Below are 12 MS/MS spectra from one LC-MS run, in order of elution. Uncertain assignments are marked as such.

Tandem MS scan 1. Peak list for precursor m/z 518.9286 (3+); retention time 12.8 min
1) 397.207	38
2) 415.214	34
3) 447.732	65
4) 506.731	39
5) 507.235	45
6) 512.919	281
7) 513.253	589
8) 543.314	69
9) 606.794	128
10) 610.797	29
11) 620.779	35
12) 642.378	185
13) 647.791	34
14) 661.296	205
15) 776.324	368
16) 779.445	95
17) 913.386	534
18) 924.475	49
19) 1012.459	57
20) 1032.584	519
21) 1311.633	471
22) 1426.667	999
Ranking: no confident match
Observed mass: 1553.764 Da

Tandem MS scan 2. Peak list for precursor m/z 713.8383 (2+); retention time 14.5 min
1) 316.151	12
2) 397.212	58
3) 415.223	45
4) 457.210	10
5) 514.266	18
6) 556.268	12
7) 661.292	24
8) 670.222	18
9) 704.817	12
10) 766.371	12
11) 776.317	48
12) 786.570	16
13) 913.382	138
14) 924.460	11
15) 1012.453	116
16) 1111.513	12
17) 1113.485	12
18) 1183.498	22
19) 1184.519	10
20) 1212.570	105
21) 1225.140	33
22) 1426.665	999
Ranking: unknown
Observed mass: 1425.662 Da

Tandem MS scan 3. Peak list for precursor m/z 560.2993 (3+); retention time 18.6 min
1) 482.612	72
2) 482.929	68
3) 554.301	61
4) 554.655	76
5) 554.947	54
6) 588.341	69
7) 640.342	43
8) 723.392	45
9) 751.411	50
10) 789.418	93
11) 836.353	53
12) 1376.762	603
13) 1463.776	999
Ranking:
* TNSPLR[Methyl]LC[Carbamidomethyl]YTNVAR - long shot
Observed mass: 1677.876 Da
Peak identities:
1) 482.612	72 [n/a]
2) 482.929	68 [n/a]
3) 554.301	61 [prec-H2O+++]
4) 554.655	76 [n/a]
5) 554.947	54 [n/a]
6) 588.341	69 [n/a]
7) 640.342	43 [y10++]
8) 723.392	45 [y6]
9) 751.411	50 [n/a]
10) 789.418	93 [y13++]
11) 836.353	53 [n/a]
12) 1376.762	603 [y11]
13) 1463.776	999 [y12]

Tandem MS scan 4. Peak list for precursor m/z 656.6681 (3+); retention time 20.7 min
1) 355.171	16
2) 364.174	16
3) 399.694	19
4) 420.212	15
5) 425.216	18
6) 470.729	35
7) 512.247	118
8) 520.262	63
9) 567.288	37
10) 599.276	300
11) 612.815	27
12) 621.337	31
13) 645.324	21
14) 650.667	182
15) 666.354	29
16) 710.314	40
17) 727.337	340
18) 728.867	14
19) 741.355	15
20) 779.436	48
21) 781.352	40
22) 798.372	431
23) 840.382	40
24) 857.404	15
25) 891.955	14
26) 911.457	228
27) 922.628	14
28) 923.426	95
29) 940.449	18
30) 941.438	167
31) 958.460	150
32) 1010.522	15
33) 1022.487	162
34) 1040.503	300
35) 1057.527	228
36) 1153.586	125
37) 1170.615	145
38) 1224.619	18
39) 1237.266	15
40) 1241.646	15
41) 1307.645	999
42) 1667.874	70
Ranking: no reliable match
Observed mass: 1966.982 Da

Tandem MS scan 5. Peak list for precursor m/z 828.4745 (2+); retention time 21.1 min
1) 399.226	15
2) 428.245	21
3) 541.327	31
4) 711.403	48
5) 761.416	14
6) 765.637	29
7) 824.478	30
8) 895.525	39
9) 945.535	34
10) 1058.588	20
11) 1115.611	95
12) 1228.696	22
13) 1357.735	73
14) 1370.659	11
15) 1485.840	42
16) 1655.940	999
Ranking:
* [Carbamidomethyl]-IKELGYALPAVAEPK - very likely
Calculated mass: 1654.9294 Da | Matched intensity: 96% | Observed mass: 1654.934 Da
Peak identities:
1) 399.226	15 [n/a]
2) 428.245	21 [b3]
3) 541.327	31 [b4]
4) 711.403	48 [y7]
5) 761.416	14 [b6]
6) 765.637	29 [n/a]
7) 824.478	30 [y8]
8) 895.525	39 [y9]
9) 945.535	34 [b8]
10) 1058.588	20 [y10]
11) 1115.611	95 [y11]
12) 1228.696	22 [y12]
13) 1357.735	73 [y13]
14) 1370.659	11 [n/a]
15) 1485.840	42 [y14]
16) 1655.940	999 [prec]

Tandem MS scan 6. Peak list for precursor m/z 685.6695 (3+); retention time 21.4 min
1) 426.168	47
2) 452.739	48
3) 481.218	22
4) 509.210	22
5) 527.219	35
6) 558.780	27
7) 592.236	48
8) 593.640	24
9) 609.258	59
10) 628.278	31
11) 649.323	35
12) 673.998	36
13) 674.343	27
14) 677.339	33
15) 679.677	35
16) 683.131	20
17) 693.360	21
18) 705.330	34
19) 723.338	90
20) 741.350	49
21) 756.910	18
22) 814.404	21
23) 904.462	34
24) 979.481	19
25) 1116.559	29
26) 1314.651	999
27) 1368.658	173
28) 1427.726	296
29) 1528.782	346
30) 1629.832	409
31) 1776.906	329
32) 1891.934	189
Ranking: no reliable match
Observed mass: 2053.987 Da

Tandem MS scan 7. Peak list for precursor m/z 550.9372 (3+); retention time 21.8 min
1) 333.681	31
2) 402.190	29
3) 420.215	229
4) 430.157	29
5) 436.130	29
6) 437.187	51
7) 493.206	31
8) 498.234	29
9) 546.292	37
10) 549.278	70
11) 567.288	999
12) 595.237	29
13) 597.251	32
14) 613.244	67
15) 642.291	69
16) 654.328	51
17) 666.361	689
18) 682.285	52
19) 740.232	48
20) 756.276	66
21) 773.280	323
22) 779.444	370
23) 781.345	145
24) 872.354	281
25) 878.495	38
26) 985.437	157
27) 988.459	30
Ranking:
* [Carbamidomethyl]-ATNPGDC[Carbamidomethyl]VLVFGSTR - likely
Observed mass: 1649.790 Da
Peak identities:
1) 333.681	31 [y6++]
2) 402.190	29 [n/a]
3) 420.215	229 [y4]
4) 430.157	29 [n/a]
5) 436.130	29 [n/a]
6) 437.187	51 [n/a]
7) 493.206	31 [n/a]
8) 498.234	29 [b5]
9) 546.292	37 [n/a]
10) 549.278	70 [y5-H2O]
11) 567.288	999 [y5]
12) 595.237	29 [b6-H2O]
13) 597.251	32 [n/a]
14) 613.244	67 [n/a]
15) 642.291	69 [int(PGDC[Carbamidomethyl]VL)]
16) 654.328	51 [y12++]
17) 666.361	689 [y6]
18) 682.285	52 [n/a]
19) 740.232	48 [n/a]
20) 756.276	66 [b7-NH3]
21) 773.280	323 [b7]
22) 779.444	370 [y7]
23) 781.345	145 [n/a]
24) 872.354	281 [b8]
25) 878.495	38 [y8]
26) 985.437	157 [b9]
27) 988.459	30 [n/a]

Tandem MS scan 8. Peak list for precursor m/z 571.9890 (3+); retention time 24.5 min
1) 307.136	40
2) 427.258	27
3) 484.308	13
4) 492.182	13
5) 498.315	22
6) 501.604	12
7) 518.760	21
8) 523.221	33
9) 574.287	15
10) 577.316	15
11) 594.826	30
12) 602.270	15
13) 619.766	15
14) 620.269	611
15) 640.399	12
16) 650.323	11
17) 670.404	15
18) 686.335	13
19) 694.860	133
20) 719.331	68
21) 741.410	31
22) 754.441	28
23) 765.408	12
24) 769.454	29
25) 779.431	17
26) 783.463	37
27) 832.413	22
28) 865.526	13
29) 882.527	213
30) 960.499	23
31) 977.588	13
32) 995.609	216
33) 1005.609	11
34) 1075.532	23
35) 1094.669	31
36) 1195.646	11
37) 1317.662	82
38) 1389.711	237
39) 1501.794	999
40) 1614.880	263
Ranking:
* VLLGE[Methyl]LDKLVPTDC[Carbamidomethyl]K - likely
* VLLGELD[Methyl]KLVPTDC[Carbamidomethyl]K - long shot
The peaks do not settle the modification site.
Observed mass: 1712.945 Da
Peak identities, taking the likeliest candidate:
1) 307.136	40 [n/a]
2) 427.258	27 [n/a]
3) 484.308	13 [n/a]
4) 492.182	13 [n/a]
5) 498.315	22 [b9++]
6) 501.604	12 [n/a]
7) 518.760	21 [n/a]
8) 523.221	33 [y4]
9) 574.287	15 [n/a]
10) 577.316	15 [n/a]
11) 594.826	30 [y10++]
12) 602.270	15 [y5-H2O]
13) 619.766	15 [n/a]
14) 620.269	611 [y5]
15) 640.399	12 [n/a]
16) 650.323	11 [n/a]
17) 670.404	15 [n/a]
18) 686.335	13 [y12-NH3++]
19) 694.860	133 [y12++]
20) 719.331	68 [y6]
21) 741.410	31 [n/a]
22) 754.441	28 [b7]
23) 765.408	12 [n/a]
24) 769.454	29 [n/a]
25) 779.431	17 [n/a]
26) 783.463	37 [n/a]
27) 832.413	22 [y7]
28) 865.526	13 [n/a]
29) 882.527	213 [b8]
30) 960.499	23 [y8]
31) 977.588	13 [b9-H2O]
32) 995.609	216 [b9]
33) 1005.609	11 [n/a]
34) 1075.532	23 [y9]
35) 1094.669	31 [b10]
36) 1195.646	11 [n/a]
37) 1317.662	82 [n/a]
38) 1389.711	237 [n/a]
39) 1501.794	999 [y13]
40) 1614.880	263 [y14]

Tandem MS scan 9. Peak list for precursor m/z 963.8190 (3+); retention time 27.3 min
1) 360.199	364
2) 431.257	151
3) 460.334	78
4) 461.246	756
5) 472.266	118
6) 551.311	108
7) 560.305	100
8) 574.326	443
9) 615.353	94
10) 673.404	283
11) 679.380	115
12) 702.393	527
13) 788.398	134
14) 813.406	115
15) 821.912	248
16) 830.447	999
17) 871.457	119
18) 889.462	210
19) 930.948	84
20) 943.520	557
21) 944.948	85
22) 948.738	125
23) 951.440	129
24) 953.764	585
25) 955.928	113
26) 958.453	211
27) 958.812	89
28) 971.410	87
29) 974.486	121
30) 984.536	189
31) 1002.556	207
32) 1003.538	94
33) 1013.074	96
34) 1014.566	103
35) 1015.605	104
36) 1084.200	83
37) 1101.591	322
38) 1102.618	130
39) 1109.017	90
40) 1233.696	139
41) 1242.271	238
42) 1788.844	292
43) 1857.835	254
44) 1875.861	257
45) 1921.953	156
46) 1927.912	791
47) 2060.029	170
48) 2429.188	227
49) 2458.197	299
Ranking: no reliable match
Observed mass: 2888.435 Da

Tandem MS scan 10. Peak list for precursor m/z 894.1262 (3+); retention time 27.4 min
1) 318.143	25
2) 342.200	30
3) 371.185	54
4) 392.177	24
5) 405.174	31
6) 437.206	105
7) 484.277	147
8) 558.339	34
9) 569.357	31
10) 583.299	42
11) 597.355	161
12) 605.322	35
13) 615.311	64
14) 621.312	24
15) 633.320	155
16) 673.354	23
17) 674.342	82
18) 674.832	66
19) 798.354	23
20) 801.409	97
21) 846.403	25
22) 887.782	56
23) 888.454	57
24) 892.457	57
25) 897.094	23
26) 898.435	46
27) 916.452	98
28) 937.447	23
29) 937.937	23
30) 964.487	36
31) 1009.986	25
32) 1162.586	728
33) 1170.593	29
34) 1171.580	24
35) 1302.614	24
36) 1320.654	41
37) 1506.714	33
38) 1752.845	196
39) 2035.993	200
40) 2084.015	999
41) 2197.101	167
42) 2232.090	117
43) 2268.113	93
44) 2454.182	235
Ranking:
* LLDAAIPLGVVHGDLNDGLFSASDDR - toss-up
Observed mass: 2679.357 Da
Peak identities:
1) 318.143	25 [n/a]
2) 342.200	30 [b3]
3) 371.185	54 [n/a]
4) 392.177	24 [n/a]
5) 405.174	31 [y3]
6) 437.206	105 [n/a]
7) 484.277	147 [b5]
8) 558.339	34 [n/a]
9) 569.357	31 [n/a]
10) 583.299	42 [n/a]
11) 597.355	161 [b6]
12) 605.322	35 [n/a]
13) 615.311	64 [n/a]
14) 621.312	24 [n/a]
15) 633.320	155 [n/a]
16) 673.354	23 [n/a]
17) 674.342	82 [n/a]
18) 674.832	66 [n/a]
19) 798.354	23 [n/a]
20) 801.409	97 [n/a]
21) 846.403	25 [n/a]
22) 887.782	56 [n/a]
23) 888.454	57 [prec-NH3+++]
24) 892.457	57 [n/a]
25) 897.094	23 [n/a]
26) 898.435	46 [n/a]
27) 916.452	98 [n/a]
28) 937.447	23 [y18++]
29) 937.937	23 [n/a]
30) 964.487	36 [n/a]
31) 1009.986	25 [n/a]
32) 1162.586	728 [n/a]
33) 1170.593	29 [n/a]
34) 1171.580	24 [n/a]
35) 1302.614	24 [n/a]
36) 1320.654	41 [n/a]
37) 1506.714	33 [n/a]
38) 1752.845	196 [n/a]
39) 2035.993	200 [n/a]
40) 2084.015	999 [y20]
41) 2197.101	167 [y21]
42) 2232.090	117 [n/a]
43) 2268.113	93 [y22]
44) 2454.182	235 [y24]

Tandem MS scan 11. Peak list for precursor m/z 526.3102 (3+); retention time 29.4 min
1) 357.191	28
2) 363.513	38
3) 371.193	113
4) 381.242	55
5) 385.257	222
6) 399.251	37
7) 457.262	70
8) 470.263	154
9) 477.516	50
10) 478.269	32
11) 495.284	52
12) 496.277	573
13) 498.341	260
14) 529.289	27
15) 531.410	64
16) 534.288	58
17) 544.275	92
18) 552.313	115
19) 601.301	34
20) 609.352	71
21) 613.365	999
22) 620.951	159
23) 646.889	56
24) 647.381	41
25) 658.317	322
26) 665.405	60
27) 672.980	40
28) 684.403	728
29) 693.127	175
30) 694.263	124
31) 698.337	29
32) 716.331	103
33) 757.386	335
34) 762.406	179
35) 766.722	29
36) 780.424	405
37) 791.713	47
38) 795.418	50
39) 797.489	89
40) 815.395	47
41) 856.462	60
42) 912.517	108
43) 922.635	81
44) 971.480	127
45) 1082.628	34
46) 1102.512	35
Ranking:
* [Carbamidomethyl]-QVPIGLDLADILPR - likely
Observed mass: 1575.909 Da
Peak identities:
1) 357.191	28 [n/a]
2) 363.513	38 [n/a]
3) 371.193	113 [n/a]
4) 381.242	55 [n/a]
5) 385.257	222 [y3]
6) 399.251	37 [y7++]
7) 457.262	70 [n/a]
8) 470.263	154 [n/a]
9) 477.516	50 [n/a]
10) 478.269	32 [b4-NH3]
11) 495.284	52 [b4]
12) 496.277	573 [int(PIGLD)]
13) 498.341	260 [y4]
14) 529.289	27 [n/a]
15) 531.410	64 [n/a]
16) 534.288	58 [n/a]
17) 544.275	92 [n/a]
18) 552.313	115 [b5]
19) 601.301	34 [n/a]
20) 609.352	71 [n/a]
21) 613.365	999 [y5]
22) 620.951	159 [n/a]
23) 646.889	56 [y12++]
24) 647.381	41 [b6-H2O]
25) 658.317	322 [n/a]
26) 665.405	60 [b6]
27) 672.980	40 [n/a]
28) 684.403	728 [y6]
29) 693.127	175 [n/a]
30) 694.263	124 [n/a]
31) 698.337	29 [n/a]
32) 716.331	103 [n/a]
33) 757.386	335 [n/a]
34) 762.406	179 [b7-H2O]
35) 766.722	29 [n/a]
36) 780.424	405 [b7]
37) 791.713	47 [n/a]
38) 795.418	50 [n/a]
39) 797.489	89 [y7]
40) 815.395	47 [n/a]
41) 856.462	60 [n/a]
42) 912.517	108 [y8]
43) 922.635	81 [n/a]
44) 971.480	127 [n/a]
45) 1082.628	34 [y10]
46) 1102.512	35 [n/a]

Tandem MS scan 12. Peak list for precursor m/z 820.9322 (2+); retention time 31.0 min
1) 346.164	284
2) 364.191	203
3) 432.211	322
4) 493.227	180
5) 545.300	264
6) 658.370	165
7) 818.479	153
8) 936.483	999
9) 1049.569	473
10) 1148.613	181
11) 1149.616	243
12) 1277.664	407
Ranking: none found
Observed mass: 1639.850 Da

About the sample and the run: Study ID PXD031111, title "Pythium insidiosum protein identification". organism=Pythium sp. PV So7. Cell-free culture filtrate from Sabouraud dextrose broth cultures (7 days), concentrated, separated by SDS-PAGE, gel lanes cut and in-gel trypsin digested; nano-LC C18 (45 min gradient), micrOTOF-Q II data-dependent MS/MS; Mascot search against the Pi-S genome. Peptides were produced with trypsin as the protease. Analysis was carried out on Bruker Daltonics micrOTOF series.